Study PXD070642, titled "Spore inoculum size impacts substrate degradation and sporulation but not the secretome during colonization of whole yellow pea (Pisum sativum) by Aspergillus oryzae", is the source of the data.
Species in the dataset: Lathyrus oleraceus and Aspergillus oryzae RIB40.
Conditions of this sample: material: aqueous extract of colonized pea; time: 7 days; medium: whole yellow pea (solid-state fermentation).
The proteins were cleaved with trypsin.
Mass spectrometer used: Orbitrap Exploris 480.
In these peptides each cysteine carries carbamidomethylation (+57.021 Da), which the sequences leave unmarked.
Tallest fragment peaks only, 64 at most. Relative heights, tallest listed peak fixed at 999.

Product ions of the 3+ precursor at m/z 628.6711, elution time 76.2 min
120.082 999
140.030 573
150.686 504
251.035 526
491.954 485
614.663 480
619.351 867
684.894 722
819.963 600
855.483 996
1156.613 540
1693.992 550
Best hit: GSTGNVLVDVSHVLPSFR (confidence 90%)
Modified residues: none
Chemical formula: C83H134N24O26
Intensity explained: 60%
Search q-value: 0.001
From protein: DNA, SC010 (AO090010000486, Q2TWN6)
Organism: Aspergillus oryzae
Observed mass: 1882.991 Da
Order not shown by the fragments: G1-T3, G4-V6, L7-V8, D9-S11, H12-V13, L14-R18
Annotated peaks:
120.082 999 Imm-F
140.030 573 unassigned
150.686 504 unassigned
251.035 526 unassigned
491.954 485 unassigned
614.663 480 unassigned
619.351 867 y5+
684.894 722 y12++
819.963 600 y15++
855.483 996 y7+
1156.613 540 y10+
1693.992 550 unassigned